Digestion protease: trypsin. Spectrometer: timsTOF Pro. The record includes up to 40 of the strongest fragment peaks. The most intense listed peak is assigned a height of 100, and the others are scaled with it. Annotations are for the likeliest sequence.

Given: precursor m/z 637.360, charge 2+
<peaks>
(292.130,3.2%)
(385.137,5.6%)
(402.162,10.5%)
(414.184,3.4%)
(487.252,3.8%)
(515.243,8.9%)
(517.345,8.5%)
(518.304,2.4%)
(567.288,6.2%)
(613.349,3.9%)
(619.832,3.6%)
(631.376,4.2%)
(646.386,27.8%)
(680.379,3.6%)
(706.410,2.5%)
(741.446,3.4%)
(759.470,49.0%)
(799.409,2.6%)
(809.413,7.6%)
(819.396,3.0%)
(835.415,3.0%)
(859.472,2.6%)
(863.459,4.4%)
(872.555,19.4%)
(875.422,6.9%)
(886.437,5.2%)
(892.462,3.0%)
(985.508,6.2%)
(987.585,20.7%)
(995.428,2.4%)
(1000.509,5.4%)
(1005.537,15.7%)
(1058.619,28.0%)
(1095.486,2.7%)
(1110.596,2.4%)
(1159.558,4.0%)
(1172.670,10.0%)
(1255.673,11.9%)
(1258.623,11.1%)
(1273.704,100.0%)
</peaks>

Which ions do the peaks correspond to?
y4 at 517.345 | y5 at 646.386 | y6 at 759.470 | y7 at 872.555 | y8 at 987.585 | y9 at 1058.619 | y10 at 1172.670 | b4 at 402.162 | b5 at 515.243 | b4-NH3 at 385.137 | a5 at 487.252 | p at 1273.704

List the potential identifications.
TNADIIETLRK
ID confidence: very strong

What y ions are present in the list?
y4, y5, y6, y7, y8, y9 and y10.

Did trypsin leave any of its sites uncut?
The missed-cleavage count is 1, with no cut after R10.

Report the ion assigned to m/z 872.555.
Ion: y7. m/z: 872.555. Corresponds to the last 7 residues (IIETLRK), charge 1+.

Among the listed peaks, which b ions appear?
b4 and b5.